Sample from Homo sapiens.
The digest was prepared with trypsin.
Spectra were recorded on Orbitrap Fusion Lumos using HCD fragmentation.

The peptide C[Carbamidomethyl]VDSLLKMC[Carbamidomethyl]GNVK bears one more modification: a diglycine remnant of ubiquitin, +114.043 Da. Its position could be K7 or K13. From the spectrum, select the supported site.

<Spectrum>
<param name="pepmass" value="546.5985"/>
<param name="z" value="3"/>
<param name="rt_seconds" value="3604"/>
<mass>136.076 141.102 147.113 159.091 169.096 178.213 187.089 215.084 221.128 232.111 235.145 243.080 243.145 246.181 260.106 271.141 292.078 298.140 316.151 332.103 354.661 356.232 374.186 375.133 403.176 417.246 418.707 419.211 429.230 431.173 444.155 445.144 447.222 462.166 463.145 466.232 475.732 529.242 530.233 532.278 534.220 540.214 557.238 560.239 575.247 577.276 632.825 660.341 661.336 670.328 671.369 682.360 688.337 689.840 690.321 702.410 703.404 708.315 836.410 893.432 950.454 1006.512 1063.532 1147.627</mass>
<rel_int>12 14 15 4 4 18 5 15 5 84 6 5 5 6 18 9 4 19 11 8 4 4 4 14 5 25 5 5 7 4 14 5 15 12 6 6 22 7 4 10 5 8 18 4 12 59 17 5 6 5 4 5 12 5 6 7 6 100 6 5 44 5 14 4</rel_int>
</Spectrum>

y4 at 417.246, y5 at 577.276 and y6 at 708.315 can be matched with the modification on K7, but not with it on K13. The answer is K7, corresponding to C[Carbamidomethyl]VDSLLK[GG]MC[Carbamidomethyl]GNVK.

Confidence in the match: 99%
Matched peaks: 147.113 y1, 232.111 a2, 246.181 y2, 260.106 b2, 271.141 int GNV, 292.078 int MC[Carbamidomethyl], 298.140 int DSL-18, 316.151 int DSL, 332.103 int C[Carbamidomethyl]GN, 354.661 y6^2, 374.186 int K[GG]M, 375.133 b3, 417.246 y4, 431.173 int C[Carbamidomethyl]GNV, 444.155 b4-18, 462.166 b4, 463.145 int MC[Carbamidomethyl]GN, 475.732 y7^2, 532.278 y8^2, 534.220 int K[GG]MC[Carbamidomethyl], 557.238 b5-18, 575.247 b5, 577.276 y5, 660.341 a6, 670.328 b6-18, 688.337 b6, 689.840 y11^2, 708.315 y6, 950.454 y7, 1063.532 y8